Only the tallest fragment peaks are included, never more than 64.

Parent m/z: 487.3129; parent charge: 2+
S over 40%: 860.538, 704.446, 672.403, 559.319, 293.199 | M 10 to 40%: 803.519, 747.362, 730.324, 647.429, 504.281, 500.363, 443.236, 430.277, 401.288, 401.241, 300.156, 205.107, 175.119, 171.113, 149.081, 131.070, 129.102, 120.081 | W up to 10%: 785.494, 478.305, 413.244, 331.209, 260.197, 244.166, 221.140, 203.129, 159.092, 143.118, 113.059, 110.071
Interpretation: LGVGFVLIR - 0.99
Modifications: none
Elemental formula: C47H80N12O10
Theoretical neutral mass: 972.6120 Da
Precursor mass error: -0.8 ppm
Explained intensity: 41%
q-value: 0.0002
Neutral mass: 972.611 Da
Ions assigned: y6 at 704.446 | y8 at 860.538 | y1 at 175.119 | y7 at 803.519 | immonium F at 120.081 | y4 at 500.363 | y3 at 401.288 | y5 at 647.429 | b2 at 171.113 | precursor-H2O++ at 478.305 | a2 at 143.118

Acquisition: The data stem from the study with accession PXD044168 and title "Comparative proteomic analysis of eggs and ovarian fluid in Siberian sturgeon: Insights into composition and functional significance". Species: Acipenser baerii. Comparative proteomic study of eggs and ovarian fluid collected from the same five hormonally stimulated Siberian sturgeon females in the spawning season. The aim was to characterise the protein composition of both materials and identify differentially abundant proteins and their functions. Peptides were generated by digestion with trypsin. Note that the instrument was Orbitrap Exploris 480.